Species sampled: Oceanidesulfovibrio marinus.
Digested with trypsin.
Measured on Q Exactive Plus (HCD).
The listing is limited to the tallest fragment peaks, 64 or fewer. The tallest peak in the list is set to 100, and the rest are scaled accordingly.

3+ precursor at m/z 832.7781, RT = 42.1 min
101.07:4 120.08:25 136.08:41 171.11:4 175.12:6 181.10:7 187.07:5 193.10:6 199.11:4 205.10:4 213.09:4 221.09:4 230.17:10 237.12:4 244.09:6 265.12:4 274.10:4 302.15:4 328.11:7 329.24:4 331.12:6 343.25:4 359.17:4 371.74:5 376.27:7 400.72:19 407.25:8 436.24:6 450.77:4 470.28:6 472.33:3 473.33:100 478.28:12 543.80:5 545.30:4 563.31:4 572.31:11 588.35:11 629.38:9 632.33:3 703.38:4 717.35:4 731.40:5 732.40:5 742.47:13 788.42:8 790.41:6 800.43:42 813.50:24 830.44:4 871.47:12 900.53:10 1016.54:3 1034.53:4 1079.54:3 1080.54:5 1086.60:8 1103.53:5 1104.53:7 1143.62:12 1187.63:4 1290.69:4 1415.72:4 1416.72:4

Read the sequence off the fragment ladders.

From precursor m/z 832.7781 and charge 3+, the neutral mass comes to 2495.312 Da.

y series from the C-terminal end, starting value H2O + H+ (19.018):
y1 376.27: +357.25 = K(+229.16)
y2 473.33: +97.06 = P
y3 588.35: +115.02 = D
y4 703.38: +115.03 = D
y5 800.43: +97.05 = P
y6 871.47: +71.04 = A
y7 1034.53: +163.06 = Y
Subtract the last y ion from the whole peptide (MH+): 1461.79 = residues not identified by this step

The b ions, taken from the N-terminus, build up from a proton (1.007):
b1 343.25: +342.24 = L/I with the terminal +229.16
b? 629.38: +286.13 = residues not identified by this step
b? 742.47: +113.09 = L/I
b? 813.50: +71.03 = A
b? 900.53: +87.03 = S
b? 1086.60: +186.07 = a gap (could be W, or A + D, or E + G, in either order)
b? 1143.62: +57.02 = G
b? 1290.69: +147.07 = F

Between the cleavages of b 1290.69 and y 1034.53, by the precursor mass: 172.11 = residues not identified by this step

Together the steps give (+229.16)-L<286.13>LAS<186.07>GF<172.11>YAPDDPK(+229.16), with each open stretch written as its mass. L = Leu or Ile.

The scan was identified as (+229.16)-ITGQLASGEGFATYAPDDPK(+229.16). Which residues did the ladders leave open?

The gap of 286.13 is TGQ, calculated 286.128.
The gap of 186.07 is GE, calculated 186.064.
The gap of 172.11 is AT, calculated 172.085.
Total: 2495.295 Da calculated, 2495.312 Da from the precursor.

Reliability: probable
Identified fragments:
473.33 → y2+
800.43 → y5+
136.08 → Y immonium
120.08 → F immonium
813.50 → b6+
400.72 → y5++
742.47 → b5+
871.47 → y6+
1143.62 → b10+
588.35 → y3+
230.17 → tag ion
900.53 → b7+
629.38 → b4+
1086.60 → b9+
376.27 → y1+
328.11 → PDD internal
331.12 → SGEG internal
436.24 → y6++
244.09 → GEG internal
187.07 → GE internal
1290.69 → b11+
274.10 → SGE internal
343.25 → b1+
205.10 → GF internal
237.12 → TY-CO internal
101.07 → Q immonium
265.12 → TY internal
1034.53 → y7+
213.09 → PD internal
703.38 → y4+
Looks chimeric with: (+229.16)-M(+15.99)PSAVGYQPTLGTDLGDLQER/3 at m/z 831.76, with y1+ 175.12, y4+ 545.30, b4+ 632.33, y6+ 717.35, b5+ 731.40, b6+ 788.42, y7+ 830.44, b8+ 1079.54, y10+ 1103.53